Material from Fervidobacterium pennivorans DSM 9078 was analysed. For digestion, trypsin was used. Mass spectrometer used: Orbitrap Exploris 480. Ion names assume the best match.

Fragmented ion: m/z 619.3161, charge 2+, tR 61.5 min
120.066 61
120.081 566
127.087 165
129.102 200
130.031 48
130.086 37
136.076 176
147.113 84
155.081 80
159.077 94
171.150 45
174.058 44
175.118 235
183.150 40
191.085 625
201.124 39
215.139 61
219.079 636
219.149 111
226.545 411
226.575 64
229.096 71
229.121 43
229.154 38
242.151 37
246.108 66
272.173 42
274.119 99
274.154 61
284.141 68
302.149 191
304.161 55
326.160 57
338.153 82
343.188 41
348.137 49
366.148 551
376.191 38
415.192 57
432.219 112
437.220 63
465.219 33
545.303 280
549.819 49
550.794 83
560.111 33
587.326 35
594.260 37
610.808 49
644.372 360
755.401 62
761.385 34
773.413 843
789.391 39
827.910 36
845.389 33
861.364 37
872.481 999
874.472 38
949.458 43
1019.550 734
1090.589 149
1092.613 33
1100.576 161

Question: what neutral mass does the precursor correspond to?
1236.618 Da = 2 × (m/z − 1.00728).

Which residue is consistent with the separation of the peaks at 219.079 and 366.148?
The peaks are 147.069 apart, matching phenylalanine (F) with residue mass 147.068.

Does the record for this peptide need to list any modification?
Yes, the peptide carries oxidation on M1.

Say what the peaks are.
{"175.118": "y1 +R", "304.161": "y2 +E", "432.219": "y3 +Q", "545.303": "y4 +L", "644.372": "y5 +V", "773.413": "y6 +E", "872.481": "y7 +V", "1019.550": "y8 +F", "1090.589": "y9 +A", "219.079": "b2 +M(+15.99)A", "366.148": "b3 +F", "465.219": "b4 +V", "594.260": "b5 +E", "415.192": "y3-17", "755.401": "y6-18", "155.081": "b2-64", "302.149": "b3-64", "348.137": "b3-18", "191.085": "a2", "338.153": "a3", "437.220": "a4", "242.151": "internal LQ", "120.081": "F immonium"}

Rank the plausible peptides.
M(+15.99)AFVEVLQER [high]

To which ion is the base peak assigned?
m/z 872.481 corresponds to y7, i.e. the last 7 residues (VEVLQER), charge 1+.